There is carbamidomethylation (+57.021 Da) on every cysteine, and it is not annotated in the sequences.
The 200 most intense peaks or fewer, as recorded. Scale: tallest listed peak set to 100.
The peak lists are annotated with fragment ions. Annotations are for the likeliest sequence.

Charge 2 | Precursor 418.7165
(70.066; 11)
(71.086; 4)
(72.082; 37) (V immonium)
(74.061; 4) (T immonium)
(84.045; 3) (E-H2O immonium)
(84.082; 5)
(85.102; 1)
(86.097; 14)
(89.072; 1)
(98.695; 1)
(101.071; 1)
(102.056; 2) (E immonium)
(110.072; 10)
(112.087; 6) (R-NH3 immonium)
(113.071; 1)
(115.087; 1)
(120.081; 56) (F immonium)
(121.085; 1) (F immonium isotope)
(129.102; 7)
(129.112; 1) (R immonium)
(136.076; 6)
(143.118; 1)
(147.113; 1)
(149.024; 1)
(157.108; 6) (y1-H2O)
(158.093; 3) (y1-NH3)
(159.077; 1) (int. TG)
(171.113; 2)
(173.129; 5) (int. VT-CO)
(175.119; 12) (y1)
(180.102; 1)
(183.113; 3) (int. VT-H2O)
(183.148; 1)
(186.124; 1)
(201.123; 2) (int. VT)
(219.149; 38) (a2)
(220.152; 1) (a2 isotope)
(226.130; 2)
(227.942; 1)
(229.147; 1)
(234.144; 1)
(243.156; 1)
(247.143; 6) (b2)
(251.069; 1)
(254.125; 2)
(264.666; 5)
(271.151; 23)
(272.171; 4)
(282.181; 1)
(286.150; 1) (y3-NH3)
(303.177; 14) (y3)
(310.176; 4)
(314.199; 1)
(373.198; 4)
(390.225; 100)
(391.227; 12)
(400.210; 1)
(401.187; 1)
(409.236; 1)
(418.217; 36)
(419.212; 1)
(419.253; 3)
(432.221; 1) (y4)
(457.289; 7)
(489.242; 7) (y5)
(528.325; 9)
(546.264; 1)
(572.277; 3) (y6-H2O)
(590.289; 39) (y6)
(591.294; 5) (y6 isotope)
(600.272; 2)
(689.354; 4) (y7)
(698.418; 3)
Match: FVTGEAGR
Assignment confidence: very strong, 99%
Molecular formula: C36H57N11O12
Calculated mass: 835.4188 Da
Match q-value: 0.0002
From protein: DUF4340 domain-containing protein (MXAN_0446, Q1DF57)
Residues: 103-110

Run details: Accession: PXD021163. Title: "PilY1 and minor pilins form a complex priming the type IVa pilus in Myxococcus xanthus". Species sampled: Myxococcus xanthus DK 1622. Enzymatic digestion was performed using trypsin. Acquired on Q Exactive.